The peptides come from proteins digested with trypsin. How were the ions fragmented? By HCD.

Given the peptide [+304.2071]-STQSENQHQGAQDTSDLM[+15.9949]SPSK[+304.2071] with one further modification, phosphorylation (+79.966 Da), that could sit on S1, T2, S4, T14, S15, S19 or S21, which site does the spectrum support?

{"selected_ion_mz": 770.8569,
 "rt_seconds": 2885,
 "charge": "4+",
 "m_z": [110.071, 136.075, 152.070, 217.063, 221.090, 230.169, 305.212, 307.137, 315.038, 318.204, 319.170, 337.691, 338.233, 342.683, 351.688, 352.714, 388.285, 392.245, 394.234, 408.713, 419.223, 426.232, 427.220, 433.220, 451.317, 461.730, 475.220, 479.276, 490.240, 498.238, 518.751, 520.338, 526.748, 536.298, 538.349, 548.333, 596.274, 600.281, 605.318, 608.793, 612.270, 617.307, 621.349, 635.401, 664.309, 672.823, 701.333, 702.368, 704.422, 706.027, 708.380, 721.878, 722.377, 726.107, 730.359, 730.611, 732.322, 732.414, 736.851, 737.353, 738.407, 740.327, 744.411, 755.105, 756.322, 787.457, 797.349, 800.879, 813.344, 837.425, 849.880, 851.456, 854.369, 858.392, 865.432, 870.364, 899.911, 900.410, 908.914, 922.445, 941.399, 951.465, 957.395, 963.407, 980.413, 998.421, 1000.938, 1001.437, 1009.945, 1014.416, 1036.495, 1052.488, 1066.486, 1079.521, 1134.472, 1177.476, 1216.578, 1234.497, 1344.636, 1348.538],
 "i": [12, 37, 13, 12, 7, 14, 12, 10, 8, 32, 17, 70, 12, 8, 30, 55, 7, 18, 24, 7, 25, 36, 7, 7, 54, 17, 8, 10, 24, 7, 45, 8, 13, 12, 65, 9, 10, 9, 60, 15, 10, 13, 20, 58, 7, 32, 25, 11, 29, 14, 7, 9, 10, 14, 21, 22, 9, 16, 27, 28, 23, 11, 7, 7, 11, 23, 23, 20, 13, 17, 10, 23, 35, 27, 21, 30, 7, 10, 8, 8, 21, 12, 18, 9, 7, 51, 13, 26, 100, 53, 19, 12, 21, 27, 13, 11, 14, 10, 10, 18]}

Evidence: y3^2 at 318.204, y2 at 538.349 and y3 at 635.401. Fits S19. Does not fit S21. The fragment evidence, y5^2 at 475.220, b16^2 at 1009.945 and b17^2 at 1066.486, agrees with S19 but not with S15. S19 accounts for b14^2 at 908.914, b16^2 at 1009.945 and b17^2 at 1066.486, which T14 cannot do. The site is S19: [+304.2071]-STQSENQHQGAQDTSDLM[+15.9949]S[+79.9663]PSK[+304.2071].

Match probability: 0.99
Peaks accounted for: imm(H) at 110.071, whole tag at 305.212, int. M[+15.9949]S[+79.9663] at 315.038, y3^2 at 318.204, y4-98^2 at 352.714, b1 at 392.245, y5-98^2 at 426.232, y1 at 451.317, y5^2 at 475.220, y2-18 at 520.338, y2 at 538.349, b8-17^2 at 600.281, b8^2 at 608.793, b3 at 621.349, y3 at 635.401, b9-17^2 at 664.309, b9^2 at 672.823, b10^2 at 701.333, y4-98 at 704.422, b4 at 708.380, b11^2 at 736.851, b11^2 isotope at 737.353, b12^2 at 800.879, b5 at 837.425, b13-17^2 at 849.880, y5-98 at 851.456, b13^2 at 858.392, b14-18^2 at 899.911, b14-17^2 at 900.410, b14^2 at 908.914, b6 at 951.465, b16-18^2 at 1000.938, y15^2 at 1001.437, b16^2 at 1009.945, b17^2 at 1066.486, b7 at 1079.521, b8 at 1216.578, b9 at 1344.636